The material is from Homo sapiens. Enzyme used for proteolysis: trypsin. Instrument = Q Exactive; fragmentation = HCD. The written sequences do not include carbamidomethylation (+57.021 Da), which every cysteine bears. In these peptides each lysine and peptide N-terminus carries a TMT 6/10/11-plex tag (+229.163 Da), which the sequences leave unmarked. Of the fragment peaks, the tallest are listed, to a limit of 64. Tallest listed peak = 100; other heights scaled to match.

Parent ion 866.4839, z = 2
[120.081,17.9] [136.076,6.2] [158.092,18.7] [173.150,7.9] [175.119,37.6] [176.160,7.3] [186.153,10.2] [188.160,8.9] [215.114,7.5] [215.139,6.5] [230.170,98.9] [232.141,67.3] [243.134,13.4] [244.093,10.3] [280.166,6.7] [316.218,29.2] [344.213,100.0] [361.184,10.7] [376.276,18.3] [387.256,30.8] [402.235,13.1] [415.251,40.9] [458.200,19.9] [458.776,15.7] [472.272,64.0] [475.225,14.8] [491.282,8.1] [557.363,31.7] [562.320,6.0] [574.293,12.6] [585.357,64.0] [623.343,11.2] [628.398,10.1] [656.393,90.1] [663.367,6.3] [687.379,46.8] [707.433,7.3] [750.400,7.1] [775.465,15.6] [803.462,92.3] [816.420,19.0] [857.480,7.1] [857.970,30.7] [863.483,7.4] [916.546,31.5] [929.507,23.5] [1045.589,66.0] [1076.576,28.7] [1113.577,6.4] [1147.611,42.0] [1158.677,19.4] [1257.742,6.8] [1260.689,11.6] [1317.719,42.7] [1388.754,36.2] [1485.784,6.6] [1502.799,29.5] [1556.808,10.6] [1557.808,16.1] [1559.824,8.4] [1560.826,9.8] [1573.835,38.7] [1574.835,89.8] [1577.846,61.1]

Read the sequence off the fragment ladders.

The precursor appears at m/z 866.4839 with charge 2+; its neutral mass is 1730.953 Da.

y series read C-terminus first; origin at water plus a proton (19.018):
y1 175.119: +156.101 = R
y2 232.141: +57.022 = G
y3 361.184: +129.043 = E
y4 475.225: +114.041 = N
y5 574.293: +99.068 = V
y6 687.379: +113.086 = L/I
y7 816.420: +129.041 = E
y8 929.507: +113.087 = L/I
y9 1076.576: +147.069 = F
y10 1147.611: +71.035 = A
y11 1260.689: +113.078 = L/I
y12 1317.719: +57.030 = G
y13 1388.754: +71.035 = A
From the final y ion to the full peptide (MH+): 343.21 = N with the terminal +229.16

b ions in order from the N-terminus, measured from a proton (1.007):
b1 344.213: +343.206 = N with the terminal +229.16
b2 415.251: +71.038 = A
b3 472.272: +57.021 = G
b4 585.357: +113.085 = L/I
b5 656.393: +71.036 = A
b6 803.462: +147.069 = F
b7 916.546: +113.084 = L/I
b8 1045.589: +129.043 = E
b9 1158.677: +113.088 = L/I
b10 1257.742: +99.065 = V

The matched peptide reads NAGLAFIELVNEGR and has a calculated mass of 1730.952 Da. Telling L from I takes more than these masses.

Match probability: 0.99
Peak annotations: 344.213 -> b1 | 230.170 -> whole tag | 803.462 -> b6 | 656.393 -> b5 | 232.141 -> y2 | 1045.589 -> b8 | 472.272 -> b3 | 585.357 -> b4 | 687.379 -> y6 | 1317.719 -> y12 | 1147.611 -> y10 | 415.251 -> b2 | 175.119 -> y1 | 1388.754 -> y13 | 557.363 -> a4 | 916.546 -> b7 | 387.256 -> a2 | 857.970 -> prec-17^2 | 316.218 -> a1 | 1076.576 -> y9 | 929.507 -> y8 | 458.200 -> y4-17 | 1158.677 -> b9 | 816.420 -> y7 | 158.092 -> y1-17 | 120.081 -> F immonium | 775.465 -> a6 | 475.225 -> y4 | 243.134 -> int IE | 574.293 -> y5 | 1260.689 -> y11 | 361.184 -> y3 | 244.093 -> int NE | 628.398 -> a5 | 215.114 -> y2-17 | 857.480 -> prec-18^2 | 1257.742 -> b10 | 215.139 -> int IE-28
Likely interfering peptide: NFATSLYSMIK (2+, m/z 866.99): 376.276 -> y1 | 491.282 -> b2 | 562.320 -> b3 | 663.367 -> b4 | 707.433 -> y4 | 750.400 -> b5 | 863.483 -> b6 | 1113.577 -> b8